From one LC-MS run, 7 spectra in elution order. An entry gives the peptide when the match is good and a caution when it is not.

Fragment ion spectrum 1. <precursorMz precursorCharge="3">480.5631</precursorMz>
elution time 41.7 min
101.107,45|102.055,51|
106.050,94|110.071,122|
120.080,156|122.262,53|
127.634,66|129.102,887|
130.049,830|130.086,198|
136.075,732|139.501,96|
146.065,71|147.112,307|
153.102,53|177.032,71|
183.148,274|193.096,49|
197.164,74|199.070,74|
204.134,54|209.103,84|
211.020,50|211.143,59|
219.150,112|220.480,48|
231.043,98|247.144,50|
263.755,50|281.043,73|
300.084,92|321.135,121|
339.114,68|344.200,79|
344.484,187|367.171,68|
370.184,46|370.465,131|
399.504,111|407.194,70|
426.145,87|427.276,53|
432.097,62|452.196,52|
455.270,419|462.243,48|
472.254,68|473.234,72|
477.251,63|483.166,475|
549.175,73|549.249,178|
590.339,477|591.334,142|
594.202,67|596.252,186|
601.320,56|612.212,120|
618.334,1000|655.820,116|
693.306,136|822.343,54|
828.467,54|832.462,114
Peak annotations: 147.112 -> y_1+ +K | 612.212 -> y_3+ +GC(+305.07) | 822.343 -> y_5+ +PI | 455.270 -> b_4+ | 618.334 -> b_5+ +Y | 828.467 -> b_7+ +PI | 129.102 -> y_1-H2O+ | 130.086 -> y_1-NH3+ | 594.202 -> y_3-H2O+ | 427.276 -> a_4+ | 590.339 -> a_5+ | 101.107 -> immonium K | 136.075 -> immonium Y
Proposed peptide: IRQGYPIGC(+305.07)K, possible

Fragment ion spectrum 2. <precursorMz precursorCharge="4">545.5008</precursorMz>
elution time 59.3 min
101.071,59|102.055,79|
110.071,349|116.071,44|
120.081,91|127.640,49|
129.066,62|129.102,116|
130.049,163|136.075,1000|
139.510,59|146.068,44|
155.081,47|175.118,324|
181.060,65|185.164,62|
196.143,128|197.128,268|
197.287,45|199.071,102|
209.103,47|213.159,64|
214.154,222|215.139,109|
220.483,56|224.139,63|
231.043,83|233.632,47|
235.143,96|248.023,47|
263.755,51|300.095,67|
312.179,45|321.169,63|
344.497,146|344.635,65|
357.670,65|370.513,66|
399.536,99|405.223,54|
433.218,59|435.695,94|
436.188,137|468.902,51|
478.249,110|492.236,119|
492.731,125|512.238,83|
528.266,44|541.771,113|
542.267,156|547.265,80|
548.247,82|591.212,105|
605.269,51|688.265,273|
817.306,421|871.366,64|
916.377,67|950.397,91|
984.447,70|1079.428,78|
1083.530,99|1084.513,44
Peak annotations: 175.118 -> y_1+ +R | 312.179 -> y_2+ +H | 817.306 -> y_4+ +PC(+305.07) | 916.377 -> y_5+ +V | 1079.428 -> y_6+ +Y | 224.139 -> b_2-H2O+ | 433.218 -> b_4-NH3+ | 547.265 -> b_5-H2O+ | 548.247 -> b_5-NH3+ | 605.269 -> b_6-NH3+ | 871.366 -> b_8-NH3+ | 435.695 -> b_8-H2O++ | 436.188 -> b_8-NH3++ | 984.447 -> b_9-NH3+ | 492.236 -> b_9-H2O++ | 492.731 -> b_9-NH3++ | 1083.530 -> b_10-NH3+ | 541.771 -> b_10-H2O++ | 542.267 -> b_10-NH3++ | 101.071 -> a_1+ | 214.154 -> a_2+ | 185.164 -> LV-CO internal | 197.128 -> VP internal | 209.103 -> AH internal | 213.159 -> LV internal | 102.055 -> immonium E | 110.071 -> immonium H | 136.075 -> immonium Y
Proposed peptide: QLAHDGHELVYVPC(+305.07)HR, possible

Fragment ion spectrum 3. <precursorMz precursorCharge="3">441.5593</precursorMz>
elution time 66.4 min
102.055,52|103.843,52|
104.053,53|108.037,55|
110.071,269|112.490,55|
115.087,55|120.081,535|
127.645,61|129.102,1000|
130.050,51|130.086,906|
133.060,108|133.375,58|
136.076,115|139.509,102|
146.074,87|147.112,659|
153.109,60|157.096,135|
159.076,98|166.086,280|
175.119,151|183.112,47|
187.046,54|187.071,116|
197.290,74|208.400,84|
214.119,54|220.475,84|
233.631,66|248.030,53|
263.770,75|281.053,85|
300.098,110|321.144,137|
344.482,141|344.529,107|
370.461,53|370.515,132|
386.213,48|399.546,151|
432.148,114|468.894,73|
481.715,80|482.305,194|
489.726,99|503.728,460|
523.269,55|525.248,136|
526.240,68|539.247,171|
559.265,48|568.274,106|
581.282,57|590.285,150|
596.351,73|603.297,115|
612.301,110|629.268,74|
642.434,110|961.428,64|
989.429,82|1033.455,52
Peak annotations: no assignments
Proposed peptide: no peptide assigned

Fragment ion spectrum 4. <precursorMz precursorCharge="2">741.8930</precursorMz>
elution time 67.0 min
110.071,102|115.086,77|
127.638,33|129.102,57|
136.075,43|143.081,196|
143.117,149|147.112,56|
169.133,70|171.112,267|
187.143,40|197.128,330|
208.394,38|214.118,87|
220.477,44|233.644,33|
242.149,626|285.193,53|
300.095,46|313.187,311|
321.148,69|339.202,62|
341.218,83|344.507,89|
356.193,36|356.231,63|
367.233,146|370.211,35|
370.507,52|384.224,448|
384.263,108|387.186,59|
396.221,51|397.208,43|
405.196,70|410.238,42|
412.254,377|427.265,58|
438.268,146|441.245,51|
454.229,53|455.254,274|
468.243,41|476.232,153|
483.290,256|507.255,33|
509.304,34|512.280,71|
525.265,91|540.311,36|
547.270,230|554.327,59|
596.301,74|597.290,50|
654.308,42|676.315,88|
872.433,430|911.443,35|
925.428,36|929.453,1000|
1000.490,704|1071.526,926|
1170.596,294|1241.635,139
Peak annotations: 147.112 -> y_1+ +K | 405.196 -> y_3+ +EE | 476.232 -> y_4+ +A | 547.270 -> y_5+ +A | 676.315 -> y_6+ +E | 872.433 -> y_8+ +PV | 929.453 -> y_9+ +G | 1000.490 -> y_10+ +A | 1071.526 -> y_11+ +A | 1170.596 -> y_12+ +V | 1241.635 -> y_13+ +A | 143.081 -> b_2+ +AA | 242.149 -> b_3+ +V | 313.187 -> b_4+ +A | 412.254 -> b_5+ +V | 483.290 -> b_6+ +A | 554.327 -> b_7+ +A | 129.102 -> y_1-H2O+ | 387.186 -> y_3-H2O+ | 911.443 -> y_9-H2O+ | 115.086 -> a_2+ | 285.193 -> a_4+ | 143.117 -> AV-CO internal | 169.133 -> PV-CO internal | 171.112 -> AV internal | 197.128 -> PV internal | 341.218 -> AVAV internal | 397.208 -> PVEA internal | 468.243 -> PVEAA internal | 597.290 -> PVEAAE internal
Proposed peptide: AAVAVAAGPVEAAEEK, confident
PTMs: none; Share of listed intensity explained: 73%; Backbone bonds with an ion: 12 of 15; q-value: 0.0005

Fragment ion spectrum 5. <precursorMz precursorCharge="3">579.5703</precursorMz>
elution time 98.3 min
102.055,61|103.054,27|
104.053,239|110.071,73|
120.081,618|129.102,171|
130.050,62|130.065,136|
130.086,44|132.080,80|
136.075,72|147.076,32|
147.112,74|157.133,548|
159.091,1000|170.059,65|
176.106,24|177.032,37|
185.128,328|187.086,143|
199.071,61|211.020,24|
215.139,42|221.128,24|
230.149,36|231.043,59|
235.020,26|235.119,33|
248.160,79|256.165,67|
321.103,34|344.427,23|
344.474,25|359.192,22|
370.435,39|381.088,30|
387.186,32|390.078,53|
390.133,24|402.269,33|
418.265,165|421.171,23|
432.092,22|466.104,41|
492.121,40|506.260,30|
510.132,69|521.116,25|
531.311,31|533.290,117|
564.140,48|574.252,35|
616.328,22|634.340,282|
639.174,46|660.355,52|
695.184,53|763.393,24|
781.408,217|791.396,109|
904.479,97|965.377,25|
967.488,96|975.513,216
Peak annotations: 147.112 -> y_1+ +K | 248.160 -> y_2+ +T | 418.265 -> y_4+ +GL | 533.290 -> y_5+ +D | 634.340 -> y_6+ +T | 781.408 -> y_7+ +F | 967.488 -> y_8+ +W | 510.132 -> b_2+ +C(+305.07)T | 639.174 -> b_3+ +E | 129.102 -> y_1-H2O+ | 130.086 -> y_1-NH3+ | 230.149 -> y_2-H2O+ | 616.328 -> y_6-H2O+ | 763.393 -> y_7-H2O+ | 492.121 -> b_2-H2O+ | 381.088 -> a_1+ | 215.139 -> LT internal | 387.186 -> TDGL internal | 421.171 -> FTDG internal | 102.055 -> immonium E | 104.053 -> immonium M | 120.081 -> immonium F | 159.091 -> immonium W
Proposed peptide: C(+305.07)TEMWFTDGLTK, probable
PTMs: glutathionylation on C1; Share of listed intensity explained: 54%; Backbone bonds with an ion: 9 of 11; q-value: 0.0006

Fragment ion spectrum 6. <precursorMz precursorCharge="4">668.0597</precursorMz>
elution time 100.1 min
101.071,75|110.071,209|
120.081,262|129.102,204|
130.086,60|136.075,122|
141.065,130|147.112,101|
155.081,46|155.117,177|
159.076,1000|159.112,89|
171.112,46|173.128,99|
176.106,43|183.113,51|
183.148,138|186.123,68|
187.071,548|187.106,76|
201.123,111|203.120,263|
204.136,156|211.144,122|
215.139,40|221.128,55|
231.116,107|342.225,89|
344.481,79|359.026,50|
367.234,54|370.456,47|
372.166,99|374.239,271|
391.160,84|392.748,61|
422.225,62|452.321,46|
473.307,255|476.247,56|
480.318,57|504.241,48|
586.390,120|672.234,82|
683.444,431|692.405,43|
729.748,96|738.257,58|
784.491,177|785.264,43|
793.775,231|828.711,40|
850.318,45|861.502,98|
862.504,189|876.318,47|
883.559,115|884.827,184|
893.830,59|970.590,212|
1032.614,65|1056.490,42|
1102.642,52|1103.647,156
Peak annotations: 147.112 -> y_1+ +K | 204.136 -> y_2+ +G | 159.112 -> y_3++ +L | 374.239 -> y_4+ +G | 473.307 -> y_5+ +V | 586.390 -> y_6+ +L | 683.444 -> y_7+ +P | 342.225 -> y_7++ | 784.491 -> y_8+ +T | 392.748 -> y_8++ | 883.559 -> y_9+ +V | 970.590 -> y_10+ +S | 1056.490 -> y_20++ | 187.071 -> b_2+ +DA | 672.234 -> b_12++ | 729.748 -> b_13++ +D | 793.775 -> b_14++ +Q | 850.318 -> b_15++ +L | 893.830 -> b_16++ +S | 129.102 -> y_1-H2O+ | 130.086 -> y_1-NH3+ | 186.123 -> y_2-H2O+ | 187.106 -> y_2-NH3+ | 785.264 -> b_14-NH3++ | 884.827 -> b_16-H2O++ | 159.076 -> a_2+ | 171.112 -> GL internal | 173.128 -> LS-CO internal | 183.113 -> LS-H2O internal | 183.148 -> PL-CO internal | 201.123 -> LS internal | 211.144 -> PL internal | 367.234 -> PLVG internal | 372.166 -> AYH internal | 480.318 -> PLVGL internal | 101.071 -> immonium Q | 110.071 -> immonium H | 120.081 -> immonium F | 136.075 -> immonium Y
Proposed peptide: DAAYHFQGDADNDQLSVTPLVGLGK, carrying a calcium ion in place of two protons (+37.947 Da) at an undetermined site, probable

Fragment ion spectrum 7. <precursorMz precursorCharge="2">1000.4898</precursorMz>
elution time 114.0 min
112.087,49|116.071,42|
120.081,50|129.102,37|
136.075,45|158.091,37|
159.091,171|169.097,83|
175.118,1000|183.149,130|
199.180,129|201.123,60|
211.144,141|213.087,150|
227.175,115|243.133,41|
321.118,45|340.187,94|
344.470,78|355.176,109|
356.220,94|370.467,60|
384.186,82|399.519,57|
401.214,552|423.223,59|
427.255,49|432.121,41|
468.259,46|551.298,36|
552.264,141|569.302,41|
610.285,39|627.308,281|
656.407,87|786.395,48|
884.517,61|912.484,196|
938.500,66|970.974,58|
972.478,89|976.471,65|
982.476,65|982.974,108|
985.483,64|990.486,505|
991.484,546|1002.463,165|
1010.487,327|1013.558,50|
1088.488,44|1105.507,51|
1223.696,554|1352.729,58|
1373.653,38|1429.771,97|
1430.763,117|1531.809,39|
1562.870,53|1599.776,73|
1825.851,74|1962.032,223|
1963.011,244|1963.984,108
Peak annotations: 175.118 -> y_1+ +R | 401.214 -> y_3+ +PE | 627.308 -> y_5+ +PE | 990.486 -> y_8+ +SYI | 1105.507 -> y_9+ +D | 227.175 -> b_2+ +IL | 1010.487 -> b_9+ | 1373.653 -> b_12+ +SYI | 1599.776 -> b_14+ +PE | 1825.851 -> b_16+ +PE | 158.091 -> y_1-NH3+ | 384.186 -> y_3-NH3+ | 610.285 -> y_5-NH3+ | 972.478 -> y_8-H2O+ | 1088.488 -> y_9-NH3+ | 199.180 -> a_2+ | 991.484 -> p-H2O++ | 183.149 -> IP-CO internal | 211.144 -> IP internal | 340.187 -> IPE internal | 112.087 -> immonium R-NH3 | 120.081 -> immonium F | 136.075 -> immonium Y
Proposed peptide: ILELAGFLDSYIPEPER + a calcium ion in place of two protons (+37.947 Da) (site open), possible

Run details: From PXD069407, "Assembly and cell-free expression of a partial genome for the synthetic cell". A multicistronic plasmid carrying several genes relevant to a synthetic cell, forming a partial minimal genome, was expressed in the recombinant PURE cell-free system. Sample details: material: cell-free expression reaction (PURE system); time: 16 h at 37 °C; extract: tryptic digest. Digestion was done with trypsin. Source instrument: Q Exactive.